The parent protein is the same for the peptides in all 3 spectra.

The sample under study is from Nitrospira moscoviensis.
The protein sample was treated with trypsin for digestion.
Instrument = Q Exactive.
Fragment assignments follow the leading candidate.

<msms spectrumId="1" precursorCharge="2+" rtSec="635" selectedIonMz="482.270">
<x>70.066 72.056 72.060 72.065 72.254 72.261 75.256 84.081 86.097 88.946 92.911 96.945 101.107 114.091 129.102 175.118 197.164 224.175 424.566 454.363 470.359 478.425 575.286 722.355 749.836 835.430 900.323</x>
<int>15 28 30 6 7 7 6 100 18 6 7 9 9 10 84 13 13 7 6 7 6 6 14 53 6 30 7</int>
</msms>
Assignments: 175.118 y1 +R | 575.286 y5 | 722.355 y6 +F | 835.430 y7 +L | 224.175 b2-H2O | 101.107 a1 | 84.081 imm(K-NH3) | 86.097 imm(L/I)
Putative peptide: KLFSQNAR - near certain, 99%

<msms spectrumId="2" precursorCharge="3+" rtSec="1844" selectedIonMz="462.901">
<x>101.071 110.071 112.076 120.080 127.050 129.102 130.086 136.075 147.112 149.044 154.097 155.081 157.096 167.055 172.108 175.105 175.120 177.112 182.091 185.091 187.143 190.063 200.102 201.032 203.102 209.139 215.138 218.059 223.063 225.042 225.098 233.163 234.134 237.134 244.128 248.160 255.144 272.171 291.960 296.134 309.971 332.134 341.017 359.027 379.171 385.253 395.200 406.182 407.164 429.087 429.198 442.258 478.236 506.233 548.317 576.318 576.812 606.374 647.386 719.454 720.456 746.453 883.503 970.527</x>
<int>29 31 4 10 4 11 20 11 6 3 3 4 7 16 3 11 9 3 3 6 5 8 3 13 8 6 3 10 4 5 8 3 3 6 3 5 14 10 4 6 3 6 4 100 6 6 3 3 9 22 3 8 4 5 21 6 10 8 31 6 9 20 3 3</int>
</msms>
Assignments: 175.120 y1 +R | 272.171 y2 +P | 385.253 y3 +L | 548.317 y4 +Y | 647.386 y5 +V | 746.453 y6 +V | 883.503 y7 +H | 442.258 y7(2+) | 218.059 b2 +GC(+57.02) | 255.144 y2-NH3 | 576.318 y10-H2O(2+) | 576.812 y10-NH3(2+) | 190.063 a2 | 296.134 internal ASH | 395.200 internal ASHV | 101.071 imm(Q) | 110.071 imm(H) | 136.075 imm(Y)
Putative peptide: GC(+57.02)QASHVVYLPR - near certain, 99%

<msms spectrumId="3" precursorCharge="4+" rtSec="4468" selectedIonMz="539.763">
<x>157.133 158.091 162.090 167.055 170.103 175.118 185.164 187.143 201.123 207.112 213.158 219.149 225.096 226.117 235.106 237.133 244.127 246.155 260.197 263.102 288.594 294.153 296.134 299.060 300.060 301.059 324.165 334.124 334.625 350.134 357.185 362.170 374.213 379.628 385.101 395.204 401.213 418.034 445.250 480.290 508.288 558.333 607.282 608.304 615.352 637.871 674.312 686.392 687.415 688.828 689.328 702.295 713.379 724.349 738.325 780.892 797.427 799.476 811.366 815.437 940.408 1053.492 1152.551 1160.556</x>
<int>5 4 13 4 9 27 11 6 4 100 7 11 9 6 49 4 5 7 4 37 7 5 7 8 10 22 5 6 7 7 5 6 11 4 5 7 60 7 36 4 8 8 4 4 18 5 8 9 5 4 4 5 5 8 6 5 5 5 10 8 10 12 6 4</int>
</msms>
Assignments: 175.118 y1 +R | 401.213 y3 +PE | 674.312 y6 +SAD | 811.366 y7 +H | 940.408 y8 +E | 1053.492 y9 +L | 1152.551 y10 +V | 688.828 y12(2+) +SH | 724.349 y13(2+) +A | 780.892 y14(2+) +I | 235.106 b2 +SF | 350.134 b3 +D | 158.091 y1-NH3 | 207.112 a2 | 185.164 internal VI-CO | 213.158 internal VI | 225.096 internal SH | 237.133 internal HV | 263.102 internal FD | 296.134 internal ASH | 324.165 internal SHV | 362.170 internal DFV | 395.204 internal ASHV | 689.328 y12(2+) iso1
Putative peptide: SFDFVIASHVLEHSADPER - near certain, 99%

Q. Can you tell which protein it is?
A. Methyltransferase type 11 domain-containing protein (NITMOv2_3505, A0A0K2GH13).

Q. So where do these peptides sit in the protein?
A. SFDFVIASHVLEHSADPER (80-98), KLFSQNAR (232-239), GCQASHVVYLPR (270-281).

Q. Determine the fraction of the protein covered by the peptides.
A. The protein has 291 residues and they cover 39 of them (13%).